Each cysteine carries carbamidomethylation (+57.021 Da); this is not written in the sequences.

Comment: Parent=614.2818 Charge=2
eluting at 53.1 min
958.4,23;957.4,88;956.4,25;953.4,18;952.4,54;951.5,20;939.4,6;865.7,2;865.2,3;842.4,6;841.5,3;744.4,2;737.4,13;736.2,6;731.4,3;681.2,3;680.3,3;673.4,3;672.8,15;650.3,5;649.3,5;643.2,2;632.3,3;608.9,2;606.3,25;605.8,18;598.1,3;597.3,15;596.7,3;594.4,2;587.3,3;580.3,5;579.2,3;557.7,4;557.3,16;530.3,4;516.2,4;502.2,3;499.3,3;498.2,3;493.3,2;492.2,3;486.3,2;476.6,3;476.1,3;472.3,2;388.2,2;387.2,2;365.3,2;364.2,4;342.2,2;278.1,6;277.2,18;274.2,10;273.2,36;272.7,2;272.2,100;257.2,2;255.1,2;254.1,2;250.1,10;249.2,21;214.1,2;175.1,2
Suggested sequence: YISQSFDDPR
Probability: 99%
Modified residues: none
Formula: C54H78N14O19
Calculated mass: 1226.5568 Da
Share of listed intensity explained: 34%
Bond coverage: 8 of 9
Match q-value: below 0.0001
Protein: Histidine kinase/HSP90-like ATPase domain-containing protein (AB1Y20_009262, A0AB34K0Z7)
Species: Prymnesium parvum
Neutral mass: 1226.549 Da
Residues whose order the peaks leave open: Y1-I2
Assigned peaks: [(272.2, "y(2)"), (956.4, "b(8)"), (249.2, "a(2)"), (951.5, "y(8)"), (277.2, "b(2)"), (736.2, "y(6)"), (939.4, "b(8)-NH3"), (649.3, "y(5)"), (364.2, "b(3)"), (502.2, "y(4)"), (492.2, "b(4)"), (841.5, "b(7)"), (632.3, "y(5)-NH3"), (579.2, "b(5)"), (254.1, "y(2)-H2O"), (387.2, "y(3)"), (175.1, "y(1)")]

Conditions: Sample from Prymnesium parvum. Sample conditions: strain: 12B1; material: lyophilized cell pellet; extract: tryptic peptides (urea/SDS lysate). Proteins were digested with trypsin. How were the spectra acquired? On Orbitrap Fusion, using CID. The fragment scans are low resolution (about ±0.5 m/z).